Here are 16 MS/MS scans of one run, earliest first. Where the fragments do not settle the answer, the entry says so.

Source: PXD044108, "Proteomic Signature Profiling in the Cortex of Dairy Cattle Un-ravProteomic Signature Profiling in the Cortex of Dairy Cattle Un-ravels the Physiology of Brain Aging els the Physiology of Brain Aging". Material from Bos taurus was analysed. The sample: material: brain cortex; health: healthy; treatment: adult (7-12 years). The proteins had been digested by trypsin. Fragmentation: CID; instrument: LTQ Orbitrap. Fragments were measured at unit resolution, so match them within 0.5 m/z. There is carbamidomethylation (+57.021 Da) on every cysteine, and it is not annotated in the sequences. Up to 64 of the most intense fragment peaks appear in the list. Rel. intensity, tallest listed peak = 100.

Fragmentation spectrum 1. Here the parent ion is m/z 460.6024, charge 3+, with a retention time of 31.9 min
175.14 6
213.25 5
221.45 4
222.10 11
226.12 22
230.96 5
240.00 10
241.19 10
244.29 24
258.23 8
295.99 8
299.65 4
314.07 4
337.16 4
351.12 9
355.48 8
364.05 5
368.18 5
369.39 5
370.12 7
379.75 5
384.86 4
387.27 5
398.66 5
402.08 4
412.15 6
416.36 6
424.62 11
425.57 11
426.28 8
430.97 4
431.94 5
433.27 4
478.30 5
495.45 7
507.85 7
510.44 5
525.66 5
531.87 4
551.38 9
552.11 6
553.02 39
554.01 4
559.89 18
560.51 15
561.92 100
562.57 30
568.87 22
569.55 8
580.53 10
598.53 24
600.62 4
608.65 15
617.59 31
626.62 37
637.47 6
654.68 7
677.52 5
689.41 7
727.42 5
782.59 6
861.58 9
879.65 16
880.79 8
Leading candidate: KEPAVEKPKEPK
Confidence in the match: 99%
Share of listed intensity explained: 55%
Measured neutral mass: 1378.785 Da
Peak labels: 561.92 (y10^2), 553.02 (y10-18^2), 626.62 (y11^2), 617.59 (b11^2), 598.53 (y5), 244.29 (y2), 568.87 (b10^2), 559.89 (b10-18^2), 879.65 (b8), 608.65 (b11-18^2), 241.19 (b2-17), 580.53 (y5-18), 861.58 (b8-18), 258.23 (b2), 426.28 (b4), 880.79 (b8 iso1), 637.47 (b6-17), 782.59 (b7)

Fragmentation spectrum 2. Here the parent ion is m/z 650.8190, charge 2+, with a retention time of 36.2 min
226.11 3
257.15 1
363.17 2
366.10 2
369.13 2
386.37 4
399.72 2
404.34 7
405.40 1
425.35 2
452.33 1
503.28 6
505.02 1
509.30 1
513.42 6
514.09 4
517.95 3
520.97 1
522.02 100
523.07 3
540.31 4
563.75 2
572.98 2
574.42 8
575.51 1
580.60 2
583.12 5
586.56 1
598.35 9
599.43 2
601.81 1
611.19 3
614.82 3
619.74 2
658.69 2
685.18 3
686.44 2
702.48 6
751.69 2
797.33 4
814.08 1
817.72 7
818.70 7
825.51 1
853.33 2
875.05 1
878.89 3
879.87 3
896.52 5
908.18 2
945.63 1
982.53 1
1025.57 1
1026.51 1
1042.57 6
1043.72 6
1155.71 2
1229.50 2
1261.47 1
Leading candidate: AGEPQDQAVEQK selected as M+1
Confidence in the match: 90%
Share of listed intensity explained: 60%
Measured neutral mass: 1299.623 Da (M+1 peak)
Peak labels: 522.02 (y9^2), 598.35 (b6), 574.42 (y5), 404.34 (y3), 1042.57 (y9), 702.48 (y6), 503.28 (y4), 896.52 (b9), 797.33 (b8), 386.37 (y3-18), 614.82 (y11^2), 599.43 (b6 iso1), 575.51 (y5 iso1), 405.40 (y3 iso1)

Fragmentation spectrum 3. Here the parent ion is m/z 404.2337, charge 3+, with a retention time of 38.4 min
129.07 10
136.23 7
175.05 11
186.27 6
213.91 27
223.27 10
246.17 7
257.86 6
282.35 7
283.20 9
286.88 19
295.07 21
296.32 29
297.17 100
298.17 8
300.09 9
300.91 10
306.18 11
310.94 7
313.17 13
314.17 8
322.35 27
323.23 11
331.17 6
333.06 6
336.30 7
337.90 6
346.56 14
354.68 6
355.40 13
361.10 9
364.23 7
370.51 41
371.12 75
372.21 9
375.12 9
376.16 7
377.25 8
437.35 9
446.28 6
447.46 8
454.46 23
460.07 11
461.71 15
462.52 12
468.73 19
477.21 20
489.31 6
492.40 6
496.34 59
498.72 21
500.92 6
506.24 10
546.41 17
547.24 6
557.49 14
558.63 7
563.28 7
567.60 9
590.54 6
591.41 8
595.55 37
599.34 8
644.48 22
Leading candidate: KEPVISSVHSK
Confidence in the match: 95%
Share of listed intensity explained: 13%
Measured neutral mass: 1209.679 Da
Peak labels: 370.51 (y7-18^2), 454.46 (b4), 644.48 (y6), 557.49 (y5), 355.40 (b3), 567.60 (b5)

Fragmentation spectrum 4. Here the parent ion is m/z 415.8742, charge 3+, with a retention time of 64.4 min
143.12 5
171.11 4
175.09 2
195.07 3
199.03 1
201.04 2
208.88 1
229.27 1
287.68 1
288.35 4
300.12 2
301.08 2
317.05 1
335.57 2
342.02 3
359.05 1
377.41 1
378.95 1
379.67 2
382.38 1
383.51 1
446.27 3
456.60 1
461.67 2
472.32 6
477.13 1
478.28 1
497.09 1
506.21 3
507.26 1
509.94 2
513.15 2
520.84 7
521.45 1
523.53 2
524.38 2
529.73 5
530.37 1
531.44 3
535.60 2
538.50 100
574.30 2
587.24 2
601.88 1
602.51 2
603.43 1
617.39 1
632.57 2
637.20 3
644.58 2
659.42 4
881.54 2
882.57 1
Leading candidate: GIGHFCQEVAK
Confidence in the match: 99%
Share of listed intensity explained: 55%
Measured neutral mass: 1244.601 Da
Peak labels: 538.50 (y9^2), 143.12 (a2), 171.11 (b2), 446.27 (y4), 201.04 (y2-17), 300.12 (y3-17)

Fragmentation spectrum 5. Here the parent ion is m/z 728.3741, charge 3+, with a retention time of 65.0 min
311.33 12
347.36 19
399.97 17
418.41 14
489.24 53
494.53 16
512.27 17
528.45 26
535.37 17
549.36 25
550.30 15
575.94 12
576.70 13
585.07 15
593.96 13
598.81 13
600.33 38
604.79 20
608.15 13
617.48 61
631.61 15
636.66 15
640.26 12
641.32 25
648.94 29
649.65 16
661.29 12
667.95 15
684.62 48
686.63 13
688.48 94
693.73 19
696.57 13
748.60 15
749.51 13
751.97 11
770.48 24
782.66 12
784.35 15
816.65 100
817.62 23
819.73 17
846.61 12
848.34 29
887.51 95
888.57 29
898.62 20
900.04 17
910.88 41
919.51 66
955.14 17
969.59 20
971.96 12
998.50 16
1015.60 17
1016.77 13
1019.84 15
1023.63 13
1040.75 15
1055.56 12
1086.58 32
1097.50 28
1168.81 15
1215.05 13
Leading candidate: LKQAAEEQAQAQAQAQAAAEK
Confidence in the match: 99%
Share of listed intensity explained: 60%
Measured neutral mass: 2182.100 Da
Peak labels: 816.65 (y8), 887.51 (y9), 688.48 (y7), 617.48 (y6), 489.24 (y5), 684.62 (b13^2), 600.33 (y6-17), 1086.58 (y11), 888.57 (y9 iso1), 648.94 (b12^2), 848.34 (b16^2), 1097.50 (b10), 549.36 (b10^2), 641.32 (b6), 770.48 (b7), 817.62 (y8 iso1), 969.59 (b9), 898.62 (b8), 347.36 (y3), 512.27 (b5), 1015.60 (y10), 1168.81 (b11), 748.60 (b14^2), 585.07 (b11^2), 784.35 (b15^2), 418.41 (y4), 608.15 (y12^2), 1016.77 (y10 iso1)

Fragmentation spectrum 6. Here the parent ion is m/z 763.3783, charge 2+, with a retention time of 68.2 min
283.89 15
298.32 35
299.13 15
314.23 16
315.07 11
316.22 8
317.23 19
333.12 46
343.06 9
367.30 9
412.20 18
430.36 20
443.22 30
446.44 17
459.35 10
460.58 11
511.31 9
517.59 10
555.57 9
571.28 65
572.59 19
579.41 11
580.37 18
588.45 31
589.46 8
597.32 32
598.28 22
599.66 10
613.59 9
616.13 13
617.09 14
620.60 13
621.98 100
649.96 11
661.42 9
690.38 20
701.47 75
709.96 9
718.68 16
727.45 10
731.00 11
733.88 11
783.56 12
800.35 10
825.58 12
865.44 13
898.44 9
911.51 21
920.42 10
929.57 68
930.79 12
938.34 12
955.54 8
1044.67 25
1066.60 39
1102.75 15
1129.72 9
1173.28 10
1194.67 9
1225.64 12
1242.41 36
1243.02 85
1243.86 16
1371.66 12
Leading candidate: GPEPTDEVLQQQGK
Confidence in the match: 99%
Share of listed intensity explained: 36%
Measured neutral mass: 1524.742 Da
Peak labels: 621.98 (y11^2), 701.47 (y6), 929.57 (y8), 1066.60 (b10), 597.32 (b6), 588.45 (y5), 1044.67 (y9), 314.23 (y3-18), 1371.66 (y12), 1225.64 (y11-17), 783.56 (y7-17), 825.58 (b8), 579.41 (b6-18), 920.42 (b9-18), 1194.67 (b11), 589.46 (y5 iso1)

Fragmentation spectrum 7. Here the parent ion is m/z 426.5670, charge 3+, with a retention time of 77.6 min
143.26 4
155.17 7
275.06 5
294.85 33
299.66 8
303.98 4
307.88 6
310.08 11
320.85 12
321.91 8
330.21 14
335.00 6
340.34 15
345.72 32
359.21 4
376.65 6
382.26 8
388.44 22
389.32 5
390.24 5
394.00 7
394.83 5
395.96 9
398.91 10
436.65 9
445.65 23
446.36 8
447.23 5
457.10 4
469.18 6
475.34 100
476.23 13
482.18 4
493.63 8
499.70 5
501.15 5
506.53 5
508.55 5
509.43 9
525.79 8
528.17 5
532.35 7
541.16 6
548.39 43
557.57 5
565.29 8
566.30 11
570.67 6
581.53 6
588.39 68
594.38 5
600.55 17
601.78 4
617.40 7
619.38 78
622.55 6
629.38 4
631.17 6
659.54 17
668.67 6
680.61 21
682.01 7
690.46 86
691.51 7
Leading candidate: RFDEAAISIQK
Confidence in the match: 99%
Share of listed intensity explained: 59%
Measured neutral mass: 1276.679 Da
Peak labels: 475.34 (y4), 690.46 (b6), 619.38 (b5), 588.39 (y5), 548.39 (b4), 294.85 (y5^2), 345.72 (b6^2), 388.44 (y3), 659.54 (y6), 330.21 (y6^2), 476.23 (y4 iso1), 566.30 (b10^2), 691.51 (b6 iso1), 389.32 (y3 iso1)

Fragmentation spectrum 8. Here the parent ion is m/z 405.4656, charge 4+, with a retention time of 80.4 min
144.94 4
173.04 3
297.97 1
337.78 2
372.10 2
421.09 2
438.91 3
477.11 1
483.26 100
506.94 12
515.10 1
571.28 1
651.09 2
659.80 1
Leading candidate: TAWRLDCAQLKEK
Confidence in the match: 90%
Share of listed intensity explained: 90%
Measured neutral mass: 1617.833 Da
Peak labels: 483.26 (y11^3), 506.94 (y12^3), 144.94 (a2), 438.91 (y7^2), 173.04 (b2)

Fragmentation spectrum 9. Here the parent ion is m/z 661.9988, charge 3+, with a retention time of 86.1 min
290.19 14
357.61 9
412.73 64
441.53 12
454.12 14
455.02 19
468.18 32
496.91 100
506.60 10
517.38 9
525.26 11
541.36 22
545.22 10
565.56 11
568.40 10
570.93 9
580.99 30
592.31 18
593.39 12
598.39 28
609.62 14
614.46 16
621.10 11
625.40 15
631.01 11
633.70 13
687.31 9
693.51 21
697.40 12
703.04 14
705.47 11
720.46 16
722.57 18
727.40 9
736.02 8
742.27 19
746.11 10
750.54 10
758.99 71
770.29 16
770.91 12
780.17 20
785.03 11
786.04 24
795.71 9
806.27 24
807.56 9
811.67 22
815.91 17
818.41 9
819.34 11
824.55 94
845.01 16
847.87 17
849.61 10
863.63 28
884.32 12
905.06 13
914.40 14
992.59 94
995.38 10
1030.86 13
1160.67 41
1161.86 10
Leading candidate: AGPELPSGDPAPAPEGPTAPR
Confidence in the match: 90%
Share of listed intensity explained: 48%
Measured neutral mass: 1982.975 Da
Peak labels: 496.91 (y10^2 or b11^2), 824.55 (y8), 992.59 (y10 or b11), 758.99 (y16^2), 412.73 (y8^2 or b9^2), 1160.67 (y12 or b13), 468.18 (b5), 580.99 (y12^2 or b13^2), 598.39 (y6), 541.36 (y5), 722.57 (b16^2), 770.91 (b17^2), 565.56 (b6), 727.40 (y7)

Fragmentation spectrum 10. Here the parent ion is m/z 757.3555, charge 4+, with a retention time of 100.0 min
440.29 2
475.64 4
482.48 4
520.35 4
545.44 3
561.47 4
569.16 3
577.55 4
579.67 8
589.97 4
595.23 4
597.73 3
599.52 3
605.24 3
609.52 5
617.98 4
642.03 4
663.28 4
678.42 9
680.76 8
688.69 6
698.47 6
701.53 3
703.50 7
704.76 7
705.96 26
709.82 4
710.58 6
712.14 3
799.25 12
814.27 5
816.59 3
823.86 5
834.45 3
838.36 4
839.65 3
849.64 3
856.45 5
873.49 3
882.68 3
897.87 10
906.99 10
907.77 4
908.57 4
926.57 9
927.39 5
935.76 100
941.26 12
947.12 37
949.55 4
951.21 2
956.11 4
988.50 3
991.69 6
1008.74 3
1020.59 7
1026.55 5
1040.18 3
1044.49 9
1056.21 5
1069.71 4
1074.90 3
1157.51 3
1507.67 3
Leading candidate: STPTAEAEEAGIGDTSNLEDQAAGHVTQAR
Confidence in the match: 90%
Share of listed intensity explained: 49%
Measured neutral mass: 3025.393 Da
Peak labels: 935.76 (y18^2), 947.12 (y28^3), 941.26 (y28-17^3 or y28-18^3), 799.25 (y15^2), 906.99 (y17^2), 897.87 (y17-18^2), 926.57 (y18-18^2), 1044.49 (b11), 579.67 (b12^2), 1056.21 (y21^2), 849.64 (y16^2), 1157.51 (b12), 440.29 (b5-18)

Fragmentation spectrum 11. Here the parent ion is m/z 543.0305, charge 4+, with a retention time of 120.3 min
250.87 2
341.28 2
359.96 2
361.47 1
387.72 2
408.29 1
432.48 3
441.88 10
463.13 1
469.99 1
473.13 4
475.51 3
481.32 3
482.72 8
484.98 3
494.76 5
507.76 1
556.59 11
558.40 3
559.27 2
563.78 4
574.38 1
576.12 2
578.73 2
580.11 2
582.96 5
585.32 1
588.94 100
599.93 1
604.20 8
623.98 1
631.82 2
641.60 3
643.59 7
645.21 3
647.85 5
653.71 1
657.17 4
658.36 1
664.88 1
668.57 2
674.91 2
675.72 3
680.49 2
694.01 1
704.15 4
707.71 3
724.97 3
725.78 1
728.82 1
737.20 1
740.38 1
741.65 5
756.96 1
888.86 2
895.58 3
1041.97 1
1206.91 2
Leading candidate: KEFSPFGSIASAKVMLEDGR
Confidence in the match: 30%
Could also be: QVLTNKSHLWNEEEVWR selected as M+1 (prob. 15%)
More than one sequence is compatible with the scan.
Measured neutral mass: 2168.093 Da
Peak labels, assuming the first: 588.94 (y11^2), 645.21 (y12^2)

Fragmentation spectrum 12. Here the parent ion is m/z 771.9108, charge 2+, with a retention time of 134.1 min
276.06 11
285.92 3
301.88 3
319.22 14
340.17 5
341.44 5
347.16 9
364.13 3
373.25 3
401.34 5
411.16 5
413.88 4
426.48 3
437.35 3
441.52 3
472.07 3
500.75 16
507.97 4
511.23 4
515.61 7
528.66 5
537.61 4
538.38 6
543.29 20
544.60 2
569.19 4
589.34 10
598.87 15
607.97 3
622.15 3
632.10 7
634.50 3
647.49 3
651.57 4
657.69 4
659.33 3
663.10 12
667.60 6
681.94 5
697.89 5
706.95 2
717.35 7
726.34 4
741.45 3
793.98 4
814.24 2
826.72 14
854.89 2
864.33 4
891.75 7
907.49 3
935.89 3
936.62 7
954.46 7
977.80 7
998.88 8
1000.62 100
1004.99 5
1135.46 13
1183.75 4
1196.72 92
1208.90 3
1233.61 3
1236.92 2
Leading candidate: AFGAPVPSVQWLDR
Confidence in the match: 90%
Share of listed intensity explained: 58%
Measured neutral mass: 1541.807 Da
Peak labels: 1000.62 (y8), 1196.72 (y10), 543.29 (b6), 500.75 (y8^2), 598.87 (y10^2), 319.22 (a4), 663.10 (y12^2), 276.06 (b3), 589.34 (y4), 347.16 (b4), 717.35 (y5), 954.46 (b10)

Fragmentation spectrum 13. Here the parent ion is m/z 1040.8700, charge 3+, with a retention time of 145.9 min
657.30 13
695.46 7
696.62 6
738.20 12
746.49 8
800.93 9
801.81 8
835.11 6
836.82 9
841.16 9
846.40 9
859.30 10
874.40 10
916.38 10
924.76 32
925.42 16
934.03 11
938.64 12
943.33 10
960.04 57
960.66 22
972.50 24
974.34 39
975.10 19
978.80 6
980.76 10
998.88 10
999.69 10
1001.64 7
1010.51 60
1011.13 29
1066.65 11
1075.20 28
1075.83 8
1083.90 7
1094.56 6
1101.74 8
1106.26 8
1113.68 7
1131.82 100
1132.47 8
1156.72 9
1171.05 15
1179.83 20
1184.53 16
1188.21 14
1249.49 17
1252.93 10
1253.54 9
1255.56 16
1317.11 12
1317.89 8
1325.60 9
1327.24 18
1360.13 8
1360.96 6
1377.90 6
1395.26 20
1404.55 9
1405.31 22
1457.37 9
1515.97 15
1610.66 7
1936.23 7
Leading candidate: ALESSEELLETANQTLLATDSKDFPQAAK
Confidence in the match: 90%
Share of listed intensity explained: 44%
Measured neutral mass: 3119.588 Da
Peak labels: 1131.82 (y21^2), 1010.51 (y19^2), 960.04 (y18^2), 924.76 (y17^2), 1075.20 (y20^2), 972.50 (b9), 1395.26 (y26-18^2), 1184.53 (b11-18), 1255.56 (b12-18), 1188.21 (y22^2), 1317.11 (y24^2), 859.30 (b8), 1252.93 (y23^2), 1404.55 (y26^2), 746.49 (b7), 1001.64 (y19-18^2)

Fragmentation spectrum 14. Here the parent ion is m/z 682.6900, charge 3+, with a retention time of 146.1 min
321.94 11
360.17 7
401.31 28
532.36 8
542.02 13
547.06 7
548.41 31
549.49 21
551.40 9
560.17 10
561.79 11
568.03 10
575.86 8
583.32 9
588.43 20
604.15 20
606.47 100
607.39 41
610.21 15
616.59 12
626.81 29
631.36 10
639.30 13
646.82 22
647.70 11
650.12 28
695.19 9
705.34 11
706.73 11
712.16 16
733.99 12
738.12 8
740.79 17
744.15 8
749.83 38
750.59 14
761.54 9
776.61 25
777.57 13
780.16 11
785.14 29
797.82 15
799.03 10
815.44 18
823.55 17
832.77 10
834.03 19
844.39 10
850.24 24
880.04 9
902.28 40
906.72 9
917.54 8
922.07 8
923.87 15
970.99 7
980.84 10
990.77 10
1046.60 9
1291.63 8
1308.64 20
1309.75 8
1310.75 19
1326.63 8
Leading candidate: AEELEDQGQTLANVFILR
Confidence in the match: 99%
Share of listed intensity explained: 19%
Measured neutral mass: 2045.048 Da
Peak labels: 749.83 (b14^2), 548.41 (y4), 401.31 (y3), 815.44 (b7), 823.55 (b15^2), 923.87 (y16^2), 616.59 (y11^2), 880.04 (b16^2), 1046.60 (y9), 761.54 (y6), 551.40 (b10^2), 738.12 (y13^2)

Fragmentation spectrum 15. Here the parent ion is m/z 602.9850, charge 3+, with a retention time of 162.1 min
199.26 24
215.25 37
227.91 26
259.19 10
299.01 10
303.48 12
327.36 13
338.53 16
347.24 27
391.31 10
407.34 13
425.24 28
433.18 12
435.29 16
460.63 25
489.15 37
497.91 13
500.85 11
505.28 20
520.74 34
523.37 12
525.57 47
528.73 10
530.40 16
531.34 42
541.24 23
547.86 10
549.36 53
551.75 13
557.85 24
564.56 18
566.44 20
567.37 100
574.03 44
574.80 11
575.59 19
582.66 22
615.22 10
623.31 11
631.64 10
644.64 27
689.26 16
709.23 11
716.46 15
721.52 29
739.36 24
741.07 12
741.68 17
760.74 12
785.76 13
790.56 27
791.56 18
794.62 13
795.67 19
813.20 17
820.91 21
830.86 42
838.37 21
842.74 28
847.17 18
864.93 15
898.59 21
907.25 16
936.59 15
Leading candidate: NLVTETVMQM[Oxidation]LVDVAK
Confidence in the match: 85%
Could also be: NLVTETVM[Oxidation]QMLVDVAK (prob. 15%)
Same sequence; the site is what is uncertain.
Share of listed intensity explained: 17%
Measured neutral mass: 1805.933 Da
Peak labels, assuming the first: 525.57 (y9^2), 830.86 (b15^2), 531.34 (y5), 790.56 (y14^2), 795.67 (b14^2), 575.59 (y10^2), 847.17 (y15^2), 327.36 (b3), 741.07 (y13^2)

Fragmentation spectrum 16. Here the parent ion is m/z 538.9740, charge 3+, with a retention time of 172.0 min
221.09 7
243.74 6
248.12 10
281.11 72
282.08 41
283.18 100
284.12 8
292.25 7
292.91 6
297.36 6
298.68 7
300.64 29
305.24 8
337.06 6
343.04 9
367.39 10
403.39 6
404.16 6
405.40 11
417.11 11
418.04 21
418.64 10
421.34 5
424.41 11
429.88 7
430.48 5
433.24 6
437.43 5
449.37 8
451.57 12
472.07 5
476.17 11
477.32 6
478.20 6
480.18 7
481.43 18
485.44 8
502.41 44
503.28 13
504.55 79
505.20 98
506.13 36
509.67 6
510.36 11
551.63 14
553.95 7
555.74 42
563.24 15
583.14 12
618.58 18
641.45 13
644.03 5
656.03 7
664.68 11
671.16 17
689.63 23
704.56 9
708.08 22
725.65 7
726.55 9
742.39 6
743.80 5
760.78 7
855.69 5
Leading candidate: SLSALGNVIAALAEGTK
Confidence in the match: 99%
Share of listed intensity explained: 27%
Measured neutral mass: 1613.900 Da
Peak labels: 505.20 (y5), 555.74 (b12^2), 506.13 (y5 iso1), 689.63 (y7), 708.08 (y15^2), 618.58 (y6), 664.68 (y14^2), 248.12 (y2), 305.24 (y3), 760.78 (y8), 855.69 (b9), 437.43 (y9^2)